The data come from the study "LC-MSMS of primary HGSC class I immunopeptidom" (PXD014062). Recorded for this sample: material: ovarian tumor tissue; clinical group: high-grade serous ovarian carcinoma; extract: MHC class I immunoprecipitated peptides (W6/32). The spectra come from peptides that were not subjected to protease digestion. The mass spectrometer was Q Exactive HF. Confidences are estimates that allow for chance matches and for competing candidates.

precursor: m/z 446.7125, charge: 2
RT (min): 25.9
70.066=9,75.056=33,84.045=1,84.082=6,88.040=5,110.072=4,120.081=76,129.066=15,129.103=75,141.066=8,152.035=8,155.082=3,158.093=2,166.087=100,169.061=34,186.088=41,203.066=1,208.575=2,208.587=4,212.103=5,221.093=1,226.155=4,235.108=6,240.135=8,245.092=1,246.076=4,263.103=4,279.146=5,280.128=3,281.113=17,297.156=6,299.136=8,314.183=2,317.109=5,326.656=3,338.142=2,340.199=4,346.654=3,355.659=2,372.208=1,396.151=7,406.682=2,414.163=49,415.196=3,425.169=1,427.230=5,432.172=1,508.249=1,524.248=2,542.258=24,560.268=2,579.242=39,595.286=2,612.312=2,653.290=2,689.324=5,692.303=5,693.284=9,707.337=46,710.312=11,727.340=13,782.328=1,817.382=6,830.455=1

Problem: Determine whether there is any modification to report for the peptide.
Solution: No modification to report.

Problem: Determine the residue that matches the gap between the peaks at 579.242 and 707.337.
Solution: The interval measures 128.095 and matches lysine (K), residue mass 128.095.

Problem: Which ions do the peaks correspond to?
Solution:
166.087 y1+
281.113 y2+
425.169 y4+
579.242 y6+
707.337 y7+
186.088 b2+
314.183 b3+
612.312 b7+
727.340 b8+
263.103 y2-H2O+
689.324 y7-H2O+
817.382 y8-H2O+
169.061 b2-NH3+
297.156 b3-NH3+
508.249 b6-NH3+
595.286 b7-NH3+
710.312 b8-NH3+
355.659 b8-NH3++
158.093 a2+
155.082 int PG
203.066 int SD
212.103 int PGG
226.155 int KP
299.136 int PGGS
317.109 int GGSD
340.199 int KPGG
414.163 int PGGSD
70.066 immonium P
84.045 immonium Q-NH3
84.082 immonium K-NH3
88.040 immonium D
120.081 immonium F

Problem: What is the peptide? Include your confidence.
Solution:
1) GQKPGGSDF - 0.99

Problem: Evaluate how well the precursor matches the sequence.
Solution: Theoretical m/z 446.7116; mass error +2.0 ppm.

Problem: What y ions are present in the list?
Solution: y1, y2, y4, y6 and y7.

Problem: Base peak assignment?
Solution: mz=166.087; ion=y1+; description=the last residue (F), charge 1+